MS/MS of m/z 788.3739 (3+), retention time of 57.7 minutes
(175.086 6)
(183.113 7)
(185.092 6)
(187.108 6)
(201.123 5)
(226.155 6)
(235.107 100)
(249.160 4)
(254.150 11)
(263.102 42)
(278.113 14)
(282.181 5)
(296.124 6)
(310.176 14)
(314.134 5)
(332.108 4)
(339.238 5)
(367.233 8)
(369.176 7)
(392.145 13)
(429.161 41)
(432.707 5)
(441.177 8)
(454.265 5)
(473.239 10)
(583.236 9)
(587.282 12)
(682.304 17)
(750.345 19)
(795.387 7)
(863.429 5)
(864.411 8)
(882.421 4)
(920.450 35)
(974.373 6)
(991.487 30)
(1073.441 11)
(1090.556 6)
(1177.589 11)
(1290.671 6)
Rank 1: DFEPSEDPGVISVAGIYNYYK
Estimated confidence: 99%
Modified residues: none | Error: -0.3 ppm | Matched intensity: 87% | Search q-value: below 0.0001 | Source protein: Transaldolase (tal, B6ERE2) | Protein positions: 193-213 | Protein's organism: Aliivibrio salmonicida | Order not fixed by the main ion series: D1-F2, P4-G9, Y20-K21
Explained peaks:
183.113	internal-IS-H2O
185.092	internal-PS
187.108	internal-SV
201.123	internal-IS
235.107	a2
254.150	internal-PGV
263.102	b2
278.113	internal-YN
296.124	internal-EPS-H2O
310.176	y2
314.134	internal-EPS
332.108	internal-SED
367.233	internal-PGVI
369.176	internal-DPGV
392.145	b3
429.161	internal-PSED
441.177	internal-YNY
454.265	internal-PGVIS
473.239	y3
583.236	internal-PSEDPG
587.282	y4
750.345	y5
863.429	y6
920.450	y7
974.373	b9
991.487	y8
1073.441	b10
1090.556	y9
1177.589	y10
1290.671	y11

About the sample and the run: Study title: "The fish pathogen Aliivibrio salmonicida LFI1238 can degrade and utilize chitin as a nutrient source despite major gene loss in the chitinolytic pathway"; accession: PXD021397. Sample organism: Aliivibrio salmonicida LFI1238. Experimental condition: strain: LFI1238; medium: minimal medium with 1% beta-chitin as sole carbon source; time: mid-exponential phase. Proteins were subjected to digestion with trypsin. The spectra come from Q Exactive, and fragmentation was by HCD.